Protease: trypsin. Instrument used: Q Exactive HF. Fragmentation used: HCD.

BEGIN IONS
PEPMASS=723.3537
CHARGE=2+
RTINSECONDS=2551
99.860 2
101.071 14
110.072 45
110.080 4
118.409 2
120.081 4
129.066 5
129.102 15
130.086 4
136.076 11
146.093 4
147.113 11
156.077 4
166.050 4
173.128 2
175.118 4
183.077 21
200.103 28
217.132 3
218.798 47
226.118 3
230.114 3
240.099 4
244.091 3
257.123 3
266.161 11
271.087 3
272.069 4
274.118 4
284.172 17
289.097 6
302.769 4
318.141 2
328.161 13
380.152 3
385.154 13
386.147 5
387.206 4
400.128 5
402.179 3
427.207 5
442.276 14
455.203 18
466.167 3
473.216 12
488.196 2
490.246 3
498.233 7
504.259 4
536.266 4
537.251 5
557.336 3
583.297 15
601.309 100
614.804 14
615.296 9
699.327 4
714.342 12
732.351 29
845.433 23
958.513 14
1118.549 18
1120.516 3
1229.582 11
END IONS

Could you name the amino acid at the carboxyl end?
K, lysine.

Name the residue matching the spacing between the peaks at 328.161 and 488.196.
The peaks are 160.035 apart, matching cysteine (C) with carbamidomethylation with residue mass 160.031.

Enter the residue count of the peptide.
Residue count: 12.

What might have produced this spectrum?
AQQC[Carbamidomethyl]LLMPGYHK
Confidence: very strong, 99%
Other possibilities: none close

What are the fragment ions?
  101.071 immonium Q
  110.072 immonium H
  129.102 y1-H2O
  130.086 y1-NH3
  136.076 immonium Y
  147.113 y1
  183.077 b2-NH3
  200.103 b2
  257.123 QQ internal
  266.161 y2-H2O
  284.172 y2
  289.097 QC[Carbamidomethyl] internal
  328.161 b3
  387.206 C[Carbamidomethyl]LL internal
  402.179 QC[Carbamidomethyl]L internal
  455.203 PGYH internal
  488.196 b4
  504.259 y4
  601.309 y5
  615.296 y10-NH3(2+)
  732.351 y6
  845.433 y7
  958.513 y8
  1118.549 y9
  1229.582 y10-NH3

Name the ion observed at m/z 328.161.
The peak at m/z 328.161 belongs to b3, i.e. the first 3 residues (AQQ), charge 1+.

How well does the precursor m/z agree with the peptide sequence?
Theory gives m/z 723.3550; the error is then -1.9 ppm.

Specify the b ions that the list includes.
b2, b3 and b4.